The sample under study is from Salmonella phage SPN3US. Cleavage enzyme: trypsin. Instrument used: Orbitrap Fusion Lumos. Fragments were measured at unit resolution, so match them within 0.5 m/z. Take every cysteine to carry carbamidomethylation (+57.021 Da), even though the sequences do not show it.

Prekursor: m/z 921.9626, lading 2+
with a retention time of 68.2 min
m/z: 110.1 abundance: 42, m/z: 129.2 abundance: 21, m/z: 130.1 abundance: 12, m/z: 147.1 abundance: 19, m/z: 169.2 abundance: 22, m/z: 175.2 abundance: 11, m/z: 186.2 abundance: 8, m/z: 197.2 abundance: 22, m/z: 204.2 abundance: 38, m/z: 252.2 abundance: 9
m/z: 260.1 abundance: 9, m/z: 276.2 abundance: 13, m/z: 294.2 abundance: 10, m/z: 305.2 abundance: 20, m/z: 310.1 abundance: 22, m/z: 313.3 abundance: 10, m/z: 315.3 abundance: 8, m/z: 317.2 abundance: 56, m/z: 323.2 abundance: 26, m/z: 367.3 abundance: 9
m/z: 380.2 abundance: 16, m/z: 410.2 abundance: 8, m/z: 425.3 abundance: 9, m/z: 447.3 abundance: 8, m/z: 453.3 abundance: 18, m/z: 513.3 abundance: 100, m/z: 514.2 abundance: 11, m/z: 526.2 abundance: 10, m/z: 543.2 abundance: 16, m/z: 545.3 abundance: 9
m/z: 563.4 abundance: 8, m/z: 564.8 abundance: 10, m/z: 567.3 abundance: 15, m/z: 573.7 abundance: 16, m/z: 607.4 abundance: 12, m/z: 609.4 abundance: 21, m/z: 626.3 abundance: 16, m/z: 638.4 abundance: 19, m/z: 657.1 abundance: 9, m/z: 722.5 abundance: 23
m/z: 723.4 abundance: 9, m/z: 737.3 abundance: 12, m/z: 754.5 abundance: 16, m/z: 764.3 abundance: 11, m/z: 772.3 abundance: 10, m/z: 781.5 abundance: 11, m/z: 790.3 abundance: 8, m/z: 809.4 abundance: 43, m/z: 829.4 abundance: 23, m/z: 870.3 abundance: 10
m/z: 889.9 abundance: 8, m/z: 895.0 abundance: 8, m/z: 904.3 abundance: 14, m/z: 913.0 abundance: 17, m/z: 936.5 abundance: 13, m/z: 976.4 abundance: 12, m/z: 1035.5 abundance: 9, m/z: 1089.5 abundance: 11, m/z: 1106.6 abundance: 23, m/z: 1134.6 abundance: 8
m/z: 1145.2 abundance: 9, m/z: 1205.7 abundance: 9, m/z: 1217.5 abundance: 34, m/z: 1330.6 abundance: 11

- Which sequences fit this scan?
  NAHGYTCGDIGALPVLGK
Posterior probability: 99%

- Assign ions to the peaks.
  110.1: Imm-H
147.1: y1+
186.2: b2+
204.2: y2+
317.2: y3+
323.2: b3+
380.2: b4+
513.3: y5+
514.2: y5+ M+1
526.2: b5-NH3+
543.2: b5+
609.4: y6-NH3+ or b12++
626.3: y6+ or b6-H2O+
754.5: y8+
829.4: y16++
913.0: parent-H2O++
976.4: b9+
1089.5: b10+
1217.5: b12+
1330.6: b13+

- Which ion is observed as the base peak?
  The signal at m/z 513.3 corresponds to y5+, namely the last 5 residues (PVLGK), charge 1+.

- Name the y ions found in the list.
  y1, y2, y3, y5, y8 and y16.

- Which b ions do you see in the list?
  b2, b3, b4, b5, b9, b10, b12 and b13.

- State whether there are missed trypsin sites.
  Missed sites: 0.